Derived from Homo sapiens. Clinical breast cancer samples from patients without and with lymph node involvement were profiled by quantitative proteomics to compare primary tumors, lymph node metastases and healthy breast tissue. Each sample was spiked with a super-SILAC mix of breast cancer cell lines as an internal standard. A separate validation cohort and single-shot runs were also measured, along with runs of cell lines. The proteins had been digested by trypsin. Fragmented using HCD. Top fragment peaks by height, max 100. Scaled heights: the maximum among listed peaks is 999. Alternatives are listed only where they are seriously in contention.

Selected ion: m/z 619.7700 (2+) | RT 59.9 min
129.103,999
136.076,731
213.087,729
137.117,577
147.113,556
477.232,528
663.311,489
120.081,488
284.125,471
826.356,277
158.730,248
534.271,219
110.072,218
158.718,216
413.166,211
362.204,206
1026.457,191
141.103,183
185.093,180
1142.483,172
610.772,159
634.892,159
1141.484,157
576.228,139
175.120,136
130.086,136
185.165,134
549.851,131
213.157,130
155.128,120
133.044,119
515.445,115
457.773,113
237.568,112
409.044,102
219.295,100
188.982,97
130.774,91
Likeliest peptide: PDAEYWN[Deamidated]SQK, probability 95%
PTMs: deamidation on N7; Chemical formula: C55H75N13O20; Bond coverage: 8 of 9; Residues whose order the peaks leave open: S8-Q9
Explained peaks:
129.103: y1-H2O
136.076: imm Y
213.087: b2
147.113: y1
477.232: y4
663.311: y5
284.125: b3
413.166: b4
362.204: y3
1026.457: y8
185.093: a2
1142.483: y9 isotope
610.772: precursor-H2O²⁺
1141.484: y9
576.228: b5
130.086: y1-NH3